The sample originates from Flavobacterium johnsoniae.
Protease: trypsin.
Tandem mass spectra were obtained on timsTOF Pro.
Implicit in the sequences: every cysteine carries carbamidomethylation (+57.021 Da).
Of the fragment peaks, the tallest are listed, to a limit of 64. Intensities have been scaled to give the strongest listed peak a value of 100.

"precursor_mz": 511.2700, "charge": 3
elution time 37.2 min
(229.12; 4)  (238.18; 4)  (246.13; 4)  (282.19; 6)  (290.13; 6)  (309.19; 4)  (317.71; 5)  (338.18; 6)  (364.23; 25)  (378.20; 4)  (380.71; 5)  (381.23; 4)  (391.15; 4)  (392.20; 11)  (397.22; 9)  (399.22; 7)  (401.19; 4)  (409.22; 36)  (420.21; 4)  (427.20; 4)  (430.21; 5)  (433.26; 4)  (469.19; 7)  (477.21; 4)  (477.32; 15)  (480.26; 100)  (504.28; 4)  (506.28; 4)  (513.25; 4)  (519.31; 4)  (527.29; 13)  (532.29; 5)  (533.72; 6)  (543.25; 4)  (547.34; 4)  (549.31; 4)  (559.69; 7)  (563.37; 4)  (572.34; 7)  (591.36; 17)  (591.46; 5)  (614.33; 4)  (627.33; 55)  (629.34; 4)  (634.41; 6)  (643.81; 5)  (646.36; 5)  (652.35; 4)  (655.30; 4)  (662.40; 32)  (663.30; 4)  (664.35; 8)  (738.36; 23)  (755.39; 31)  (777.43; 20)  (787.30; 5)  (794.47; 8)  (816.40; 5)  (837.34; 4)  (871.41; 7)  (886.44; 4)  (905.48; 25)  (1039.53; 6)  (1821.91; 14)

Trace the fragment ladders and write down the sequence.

The precursor ion (m/z 511.2700, charge 3+) has a neutral mass of 1530.788 Da.

y series (read from the C-terminus; start 19.018, water plus a proton):
y2 338.18: +319.16 = tentatively R + Y, order unknown
y3 409.22: +71.04 = A
y4 480.26: +71.04 = A
y5 627.33: +147.07 = F
y6 755.39: +128.06 = Q
The last y ion falls 776.41 short of MH+, which corresponds to a stretch that the mass alone does not identify

The b-ion series, read from the N-terminus, with a start of 1.007 (one proton):
b 364.23: +363.22 = a stretch that the mass alone does not identify
b 477.32: +113.09 = L/I
b 591.36: +114.04 = N
b 662.40: +71.04 = A
b 777.43: +115.03 = D
b 905.48: +128.05 = Q

These singly charged ions give only part of the sequence: <gap 363.22>LNADQFAA<gap 319.16>. L is written for L/I.

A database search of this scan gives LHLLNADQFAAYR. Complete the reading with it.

- LHL: calculated 363.227, observed 363.22
- YR: calculated 319.164, observed 319.16
Whole peptide: calculated 1530.794 Da, measured 1530.788.

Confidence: 0.99
Peak annotations: y4 (480.26), y5 (627.33), y3 (409.22), b6 (662.40), y6 (755.39), b8 (905.48), b3 (364.23), y6-17 (738.36), b7 (777.43), b5 (591.36), b4 (477.32), a6 (634.41), y2 (338.18), y7-17^2+ (427.20), y6^2+ (378.20)